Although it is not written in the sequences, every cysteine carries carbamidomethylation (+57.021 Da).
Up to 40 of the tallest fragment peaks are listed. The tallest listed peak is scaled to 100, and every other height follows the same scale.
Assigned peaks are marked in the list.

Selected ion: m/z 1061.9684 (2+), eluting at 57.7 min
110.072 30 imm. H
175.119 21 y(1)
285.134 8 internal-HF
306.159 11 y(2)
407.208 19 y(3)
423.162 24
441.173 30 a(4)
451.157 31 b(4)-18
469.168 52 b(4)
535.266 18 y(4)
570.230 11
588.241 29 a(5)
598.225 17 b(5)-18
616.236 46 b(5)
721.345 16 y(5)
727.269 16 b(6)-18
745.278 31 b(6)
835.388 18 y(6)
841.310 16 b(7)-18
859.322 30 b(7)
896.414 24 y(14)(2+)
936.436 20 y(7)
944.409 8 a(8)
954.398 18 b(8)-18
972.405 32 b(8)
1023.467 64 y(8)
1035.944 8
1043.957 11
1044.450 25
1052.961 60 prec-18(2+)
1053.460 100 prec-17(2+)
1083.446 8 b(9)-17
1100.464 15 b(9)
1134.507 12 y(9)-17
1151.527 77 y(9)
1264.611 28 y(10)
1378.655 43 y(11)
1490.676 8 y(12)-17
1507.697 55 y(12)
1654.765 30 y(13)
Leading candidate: ESDHFENIQSTNWQTMR
Confidence in the match: 99%
Calculated mass: 2121.9174 Da; Taxon: Homo sapiens; Residues whose order the peaks leave open: E1-D3

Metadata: Taxon: Homo sapiens. Sample conditions: material: bladder tissue; method: LC-MS/MS, Q Exactive HF. The fragments were produced by HCD.